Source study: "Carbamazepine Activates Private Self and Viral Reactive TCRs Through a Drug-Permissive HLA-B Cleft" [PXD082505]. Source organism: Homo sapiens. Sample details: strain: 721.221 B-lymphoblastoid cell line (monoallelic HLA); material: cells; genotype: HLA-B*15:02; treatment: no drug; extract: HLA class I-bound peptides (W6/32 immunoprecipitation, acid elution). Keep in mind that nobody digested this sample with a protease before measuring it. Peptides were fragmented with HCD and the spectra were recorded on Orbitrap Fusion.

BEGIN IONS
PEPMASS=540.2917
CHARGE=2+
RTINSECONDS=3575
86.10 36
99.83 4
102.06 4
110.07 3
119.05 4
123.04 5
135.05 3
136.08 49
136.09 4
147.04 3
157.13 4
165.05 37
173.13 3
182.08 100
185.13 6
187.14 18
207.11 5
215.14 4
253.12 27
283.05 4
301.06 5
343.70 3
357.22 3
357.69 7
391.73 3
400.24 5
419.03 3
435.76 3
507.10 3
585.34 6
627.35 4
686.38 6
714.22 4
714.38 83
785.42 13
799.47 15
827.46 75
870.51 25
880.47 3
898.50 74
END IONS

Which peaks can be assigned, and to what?
182.08 y1 +Y, 253.12 y2 +A, 357.22 b3 +SLR, 585.34 b5 +DL, 714.38 b6 +E, 357.69 b6^2+, 827.46 b7 +L, 898.50 b8 +A, 173.13 a2, 686.38 a6, 799.47 a7, 870.51 a8, 157.13 internal LA-CO, 185.13 internal LA, 86.10 imm L/I, 102.06 imm E, 136.08 imm Y

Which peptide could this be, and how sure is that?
{"SLRDLELAY": "99%"}

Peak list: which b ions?
b3, b5, b6, b7 and b8.

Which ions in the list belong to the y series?
y1 and y2.

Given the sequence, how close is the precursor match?
The error is +2.8 ppm, given a calculated m/z of 540.2902.

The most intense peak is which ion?
Assignment for m/z 182.08: y1, i.e. the last residue (Y), charge 1+.